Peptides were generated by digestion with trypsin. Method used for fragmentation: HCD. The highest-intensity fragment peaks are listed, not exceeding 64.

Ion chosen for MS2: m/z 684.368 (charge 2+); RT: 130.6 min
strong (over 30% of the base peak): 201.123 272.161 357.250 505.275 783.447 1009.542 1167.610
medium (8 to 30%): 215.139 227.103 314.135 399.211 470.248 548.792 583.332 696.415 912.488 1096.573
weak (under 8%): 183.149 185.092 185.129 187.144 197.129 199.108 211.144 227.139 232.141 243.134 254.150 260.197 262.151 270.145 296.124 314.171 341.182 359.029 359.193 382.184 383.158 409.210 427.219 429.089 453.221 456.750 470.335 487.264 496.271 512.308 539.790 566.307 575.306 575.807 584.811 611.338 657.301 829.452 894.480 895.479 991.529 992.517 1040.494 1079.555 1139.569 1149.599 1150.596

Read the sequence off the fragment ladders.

The precursor is at m/z 684.368, its charge is 2+, and its neutral mass is 1366.721 Da.

The y ladder begins at 19.018 (water plus a proton) and is read from the C-terminus:
y2 262.151: +243.133 = a gap consistent with D + K, or R + S
y3 399.211: +137.060 = H
y4 470.248: +71.037 = A
y5 583.332: +113.084 = L/I
y6 696.415: +113.083 = L/I
y7 783.447: +87.032 = S
y8 912.488: +129.041 = E
y9 1009.542: +97.054 = P
y10 1096.573: +87.031 = S
y11 1167.610: +71.037 = A
From the last y ion to the whole peptide (MH+): 200.12 = a gap consistent with L/I + S, or T + V

b series, N-terminal end first, starting from the mass of a proton (1.007):
b2 201.123: +200.116 = a gap consistent with L/I + S, or T + V
b3 272.161: +71.038 = A
b4 359.193: +87.032 = S

Result: [gap 200.116]ASPESLLAH[gap 243.133], incomplete where a mass is shown. Leu and Ile weigh the same, so both are written L.

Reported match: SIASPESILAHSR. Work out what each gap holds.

SI weighs 200.116, for the gap of 200.116.
SR weighs 243.133, for the gap of 243.133.
Its calculated mass is 1366.720 Da, and the precursor gives 1366.721.

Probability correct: 99%
Fragment matches:
- int(SP), 185.09
- int(IA), 185.13
- int(PE-CO), 199.11
- b2, 201.12
- int(PE), 227.10
- b3-H2O, 254.15
- y2, 262.15
- b3, 272.16
- int(SPE-H2O), 296.12
- int(SPE), 314.14
- b4-H2O, 341.18
- b4, 359.19
- y3-NH3, 382.18
- y3, 399.21
- int(PESI), 427.22
- y4-NH3, 453.22
- y8^2, 456.75
- y4, 470.25
- y9-H2O^2, 496.27
- y9^2, 505.28
- y10-H2O^2, 539.79
- y10^2, 548.79
- y5-NH3, 566.31
- y11-H2O^2, 575.31
- y11-H2O^2 M+1, 575.81
- y5, 583.33
- int(PESILA), 611.34
- y6, 696.42
- y7, 783.45
- y8-H2O, 894.48
- y8, 912.49
- y9-H2O, 991.53
- y9-NH3, 992.52
- y9, 1009.54
- y10-NH3, 1079.56
- y10, 1096.57
- y11-H2O, 1149.60
- y11-NH3, 1150.60
- y11, 1167.61